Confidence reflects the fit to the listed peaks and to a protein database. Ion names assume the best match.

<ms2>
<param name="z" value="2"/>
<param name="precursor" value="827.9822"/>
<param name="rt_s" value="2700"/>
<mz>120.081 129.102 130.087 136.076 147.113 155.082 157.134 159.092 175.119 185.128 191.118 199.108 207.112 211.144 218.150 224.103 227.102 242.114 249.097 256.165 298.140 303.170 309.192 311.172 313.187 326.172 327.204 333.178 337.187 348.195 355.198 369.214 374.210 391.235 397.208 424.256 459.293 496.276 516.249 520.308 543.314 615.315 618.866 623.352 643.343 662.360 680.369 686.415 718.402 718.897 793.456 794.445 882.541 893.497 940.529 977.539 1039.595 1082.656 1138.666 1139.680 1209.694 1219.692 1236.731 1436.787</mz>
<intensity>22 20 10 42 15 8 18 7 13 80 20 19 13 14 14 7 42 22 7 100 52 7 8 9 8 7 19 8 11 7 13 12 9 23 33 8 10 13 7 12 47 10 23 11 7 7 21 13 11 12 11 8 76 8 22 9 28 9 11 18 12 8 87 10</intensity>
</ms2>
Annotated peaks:
mz,ion
147.113,y1 +K
459.293,y4 +AQL
686.415,y6 +NL
882.541,y8 +PV
1082.656,y10 +SL
1139.680,y11 +G
1236.731,y12 +P
618.866,y12++
185.128,b2 +LA
256.165,b3 +A
129.102,y1-H2O
130.087,y1-NH3
157.134,a2
155.082,internal PG
211.144,internal LP
224.103,internal PGS-H2O
242.114,internal PGS
311.172,internal PVN
313.187,internal LAQ
327.204,internal VNL
355.198,internal PGSL
424.256,internal LPVN
623.352,internal PVNLAQ
136.076,imm Y
Hits:
#1 LAAYPGSLPVNLAQLK - very strong
Elemental formula: C77H127N19O21
Calculated monoisotopic mass: 1653.9454 Da
Precursor mass error: +2.7 ppm
Share of listed intensity explained: 51%
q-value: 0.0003
Neutral mass: 1653.950 Da
Residues whose order the peaks leave open: L1-A2, S7-L8, P9-V10, N11-L12, A13-L15

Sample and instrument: Derived from Salmonella enterica subsp. enterica serovar Cerro. Pull-down of proteins from Salmonella enterica serovar Cerro 87 lysate using biotinylated DNA probes with or without phosphorothioate (PT) modification. The design compares proteins bound to the PT-modified probe (B12) with those bound to the non-PT probe (B34), which has the same sequence. The digestion used trypsin. The data come from Q Exactive.